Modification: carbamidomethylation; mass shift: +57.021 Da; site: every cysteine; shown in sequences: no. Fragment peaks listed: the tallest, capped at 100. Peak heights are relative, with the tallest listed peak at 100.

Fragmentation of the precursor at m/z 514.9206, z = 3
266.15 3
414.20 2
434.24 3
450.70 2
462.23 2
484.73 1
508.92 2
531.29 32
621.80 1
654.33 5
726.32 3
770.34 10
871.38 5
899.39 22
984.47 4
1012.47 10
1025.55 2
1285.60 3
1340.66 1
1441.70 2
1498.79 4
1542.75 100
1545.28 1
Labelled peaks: y4+ 434.24, y5+ +P 531.29, y5++ 266.15, y11+ 1285.60, y12+++ +V 462.23, y13+ +G 1441.70, b7+ 770.34, b8+ +E 899.39, b9+ +I 1012.47, a9+ 984.47, parent-H2O+++ 508.92, parent+ 1542.75
Rank 1: TGVVLFDEIPSTAR, carrying a calcium ion in place of two protons (+37.947 Da) at an undetermined site (tentative, 40%) or none of these (tentative, 60%)

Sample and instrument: Derived from Phytophthora nicotianae. Conditions of this sample: material: zoospore flagella membrane fraction; time: zoospore stage; medium: V8 liquid medium, then 2% water agar for 7 days, zoospores released in water; extract: membrane-enriched (Mem-PER), SDS-PAGE gel band in-gel tryptic digest. The protease used was trypsin. Acquisition instrument: timsTOF Pro.